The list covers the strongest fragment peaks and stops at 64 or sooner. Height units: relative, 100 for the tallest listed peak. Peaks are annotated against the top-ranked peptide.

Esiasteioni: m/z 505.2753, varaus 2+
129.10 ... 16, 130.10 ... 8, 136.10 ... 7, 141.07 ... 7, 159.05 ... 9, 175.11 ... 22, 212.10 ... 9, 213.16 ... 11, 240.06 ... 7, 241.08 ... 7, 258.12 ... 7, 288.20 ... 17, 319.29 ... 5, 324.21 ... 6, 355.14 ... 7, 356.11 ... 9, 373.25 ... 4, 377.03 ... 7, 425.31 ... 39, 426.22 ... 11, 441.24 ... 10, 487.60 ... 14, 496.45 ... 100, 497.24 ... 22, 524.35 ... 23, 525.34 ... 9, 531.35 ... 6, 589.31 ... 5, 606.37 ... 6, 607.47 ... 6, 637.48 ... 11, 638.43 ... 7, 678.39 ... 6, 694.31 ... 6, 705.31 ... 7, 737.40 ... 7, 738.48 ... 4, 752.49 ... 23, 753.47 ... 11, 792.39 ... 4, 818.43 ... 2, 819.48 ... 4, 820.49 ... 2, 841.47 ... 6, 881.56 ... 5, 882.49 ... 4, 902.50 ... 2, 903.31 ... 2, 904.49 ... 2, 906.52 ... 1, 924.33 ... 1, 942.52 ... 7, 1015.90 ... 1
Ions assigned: 175.11 y1, 240.06 b2-H2O, 258.12 b2, 288.20 y2, 319.29 y5²⁺, 355.14 b3-H2O, 356.11 b3-NH3, 373.25 b3, 425.31 y3, 426.22 y3 iso1, 441.24 y7²⁺, 496.45 precursor-H2O²⁺, 524.35 y4, 525.34 y4 iso1, 637.48 y5, 705.31 b6-NH3, 752.49 y6, 753.47 y6 iso1, 818.43 b7-NH3, 881.56 y7, 882.49 y7 iso1
Best hit: QEDLVHIR
How sure: high
Mass error: +0.8 ppm
Explained intensity: 61%
Bond coverage: 7 of 7
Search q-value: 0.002
From protein: Pleckstrin homology domain-containing family A member 7 (Plekha7, Q3UIL6)
Location: 751-758

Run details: Sample origin: Mus musculus. Proteolytic enzyme: trypsin. Measured on Orbitrap Fusion (HCD). Fragment m/z values are accurate only to about 0.5.